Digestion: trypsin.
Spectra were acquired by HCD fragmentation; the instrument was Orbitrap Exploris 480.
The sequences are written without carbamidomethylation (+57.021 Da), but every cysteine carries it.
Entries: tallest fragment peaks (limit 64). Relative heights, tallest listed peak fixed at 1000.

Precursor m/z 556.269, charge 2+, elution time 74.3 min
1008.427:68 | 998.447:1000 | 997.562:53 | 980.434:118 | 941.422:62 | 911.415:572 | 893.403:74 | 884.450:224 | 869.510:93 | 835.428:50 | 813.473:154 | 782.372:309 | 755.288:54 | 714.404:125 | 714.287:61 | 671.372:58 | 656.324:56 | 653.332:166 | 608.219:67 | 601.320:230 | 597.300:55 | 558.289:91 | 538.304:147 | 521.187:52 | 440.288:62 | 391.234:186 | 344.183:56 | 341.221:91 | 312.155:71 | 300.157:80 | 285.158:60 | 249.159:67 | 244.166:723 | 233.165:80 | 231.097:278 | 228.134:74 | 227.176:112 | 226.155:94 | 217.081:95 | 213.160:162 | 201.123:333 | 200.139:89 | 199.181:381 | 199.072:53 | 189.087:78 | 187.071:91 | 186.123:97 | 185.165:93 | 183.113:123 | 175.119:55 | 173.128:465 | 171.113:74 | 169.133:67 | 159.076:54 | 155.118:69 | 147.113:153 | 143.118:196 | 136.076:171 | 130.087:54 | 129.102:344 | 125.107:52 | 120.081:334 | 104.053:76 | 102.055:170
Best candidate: ISEEDFFPK
Posterior probability: 0.50
Competing matches: LSEEDFFPK (0.50)
Neutral mass: 1110.523 Da
Assignments (first sequence):
102.055: imm E
120.081: imm F
129.102: y1-H2O
130.087: y1-NH3
147.113: y1
173.128: a2
183.113: b2-H2O
189.087: internal SE-CO
199.072: internal SE-H2O
201.123: b2
217.081: internal SE
226.155: y2-H2O
244.166: y2
312.155: b3-H2O
391.234: y3
521.187: internal EEDF
538.304: y4
653.332: y5
782.372: y6
893.403: y7-H2O
911.415: y7
980.434: y8-H2O
998.447: y8